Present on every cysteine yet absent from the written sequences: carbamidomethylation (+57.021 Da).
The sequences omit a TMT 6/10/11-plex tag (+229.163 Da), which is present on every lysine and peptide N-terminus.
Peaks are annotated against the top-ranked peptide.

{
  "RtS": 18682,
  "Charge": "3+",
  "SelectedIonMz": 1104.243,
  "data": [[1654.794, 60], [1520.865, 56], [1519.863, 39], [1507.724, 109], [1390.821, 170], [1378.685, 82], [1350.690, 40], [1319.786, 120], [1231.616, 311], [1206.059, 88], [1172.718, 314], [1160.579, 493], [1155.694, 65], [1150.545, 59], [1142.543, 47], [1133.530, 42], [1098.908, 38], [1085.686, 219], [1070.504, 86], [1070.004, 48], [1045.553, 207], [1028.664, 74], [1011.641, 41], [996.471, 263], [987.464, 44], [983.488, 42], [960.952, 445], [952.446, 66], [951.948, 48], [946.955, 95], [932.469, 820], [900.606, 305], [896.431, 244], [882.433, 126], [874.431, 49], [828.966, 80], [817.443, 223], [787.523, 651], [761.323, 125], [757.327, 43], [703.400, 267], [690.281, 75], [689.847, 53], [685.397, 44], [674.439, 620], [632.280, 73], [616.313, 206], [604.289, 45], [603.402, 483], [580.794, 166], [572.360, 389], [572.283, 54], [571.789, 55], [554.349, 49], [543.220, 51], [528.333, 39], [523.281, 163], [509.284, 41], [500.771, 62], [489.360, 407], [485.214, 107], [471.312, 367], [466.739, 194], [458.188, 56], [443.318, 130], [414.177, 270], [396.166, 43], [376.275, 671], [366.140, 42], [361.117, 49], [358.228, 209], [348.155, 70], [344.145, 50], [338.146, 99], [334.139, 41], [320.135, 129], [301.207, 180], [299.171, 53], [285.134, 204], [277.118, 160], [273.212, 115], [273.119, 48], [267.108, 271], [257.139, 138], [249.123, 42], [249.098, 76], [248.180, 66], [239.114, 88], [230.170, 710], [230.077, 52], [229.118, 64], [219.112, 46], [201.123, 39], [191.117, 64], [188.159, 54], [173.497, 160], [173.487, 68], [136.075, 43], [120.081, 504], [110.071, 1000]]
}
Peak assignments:
376.275,y1 +K
489.360,y2 +L
603.402,y3 +N
674.439,y4 +A
787.523,y5 +L
900.606,y6 +I
1028.664,y7 +Q
1085.686,y8 +G
1172.718,y9 +S
1319.786,y10 +F
1390.821,y11 +A
1519.863,y12 +E
828.966,y13²⁺ +H
301.207,b1 +A
358.228,b2 +G
471.312,b3 +L
572.360,b4 +T
703.400,b5 +M
817.443,b6 +N
932.469,b7 +D
1045.553,b8 +I
1160.579,b9 +D
1231.616,b10 +A
1378.685,b11 +F
1507.724,b12 +E
1654.794,b13 +F
896.431,b14²⁺ +H
960.952,b15²⁺ +E
996.471,b16²⁺ +A
1070.004,b17²⁺ +F
1206.059,b20²⁺ +SGQ
1011.641,y7-NH3
1155.694,y9-NH3
554.349,b4-H2O
951.948,b15-H2O²⁺
952.446,b15-NH3²⁺
987.464,b16-H2O²⁺
273.212,a1
443.318,a3
1350.690,a11
191.117,int(AF-CO)
201.123,int(DI-CO)
219.112,int(AF)
229.118,int(DI)
230.077,int(ND)
239.114,int(HE-CO)
249.098,int(HE-H2O)
249.123,int(FE-CO)
257.139,int(FH-CO)
267.108,int(HE)
273.119,int(SGQ)
277.118,int(FE)
285.134,int(FH)
299.171,int(GQI)
320.135,int(HEA-H2O)
334.139,int(DAF)
338.146,int(HEA)
344.145,int(DID)
348.155,int(AFE)
361.117,int(MND)
396.166,int(EFH-H2O)
414.177,int(EFH)
458.188,int(NDID)
485.214,int(FHEA)
543.220,int(EFHE)
110.071,immonium H
120.081,immonium F
230.170,tag ion
1070.504,b17²⁺+i
1520.865,y12+i
Matches: {"AGLTMNDIDAFEFHEAFSGQILANLK": "99%"}
Modified residues: only the fixed ones
Elemental formula: C144[13C]8H234N34[15N]2O44S
Intensity explained: 86%
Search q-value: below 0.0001
Residues whose order the peaks leave open: none

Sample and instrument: Derived from Sus scrofa domesticus. Cleaved with trypsin. Data were collected with HCD fragmentation on Orbitrap Fusion.